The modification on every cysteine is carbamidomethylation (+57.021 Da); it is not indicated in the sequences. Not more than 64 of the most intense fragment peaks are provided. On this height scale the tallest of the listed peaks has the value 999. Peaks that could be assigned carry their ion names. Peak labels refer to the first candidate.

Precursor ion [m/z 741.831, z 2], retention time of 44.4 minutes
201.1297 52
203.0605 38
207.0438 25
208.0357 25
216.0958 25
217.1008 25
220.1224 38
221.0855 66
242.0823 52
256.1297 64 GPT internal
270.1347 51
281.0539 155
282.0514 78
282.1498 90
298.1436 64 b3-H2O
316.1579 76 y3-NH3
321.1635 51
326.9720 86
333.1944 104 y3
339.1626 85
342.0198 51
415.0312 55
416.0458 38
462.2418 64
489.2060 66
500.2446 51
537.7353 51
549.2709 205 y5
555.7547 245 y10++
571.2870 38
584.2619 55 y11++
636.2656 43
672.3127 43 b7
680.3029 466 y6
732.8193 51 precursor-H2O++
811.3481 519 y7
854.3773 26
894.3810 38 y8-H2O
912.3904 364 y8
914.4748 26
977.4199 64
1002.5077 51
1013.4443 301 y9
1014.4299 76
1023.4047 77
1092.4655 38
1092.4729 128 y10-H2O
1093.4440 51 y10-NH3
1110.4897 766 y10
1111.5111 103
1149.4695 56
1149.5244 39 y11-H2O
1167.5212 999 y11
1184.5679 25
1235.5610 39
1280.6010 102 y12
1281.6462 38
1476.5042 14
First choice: SDLGPTTMMSEGTR - 0.99
Modified residues: none; Theoretical neutral mass: 1481.6490 Da; Share of listed intensity explained: 70%; Backbone bonds with an ion: 9 of 13; Order not fixed by the main ion series: S1-D2, S10-E11, G12-R14

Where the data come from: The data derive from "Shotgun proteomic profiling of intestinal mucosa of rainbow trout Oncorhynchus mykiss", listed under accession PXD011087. Organism(s): Oncorhynchus mykiss. Experimental condition: material: posterior intestinal mucosa; treatment: Yersinia ruckeri biotype 2 (A7959-11) bath exposure; time: 3 days post exposure; extract: FASP tryptic digest. Proteins were digested with trypsin. For these measurements the instrument was TripleTOF 5600.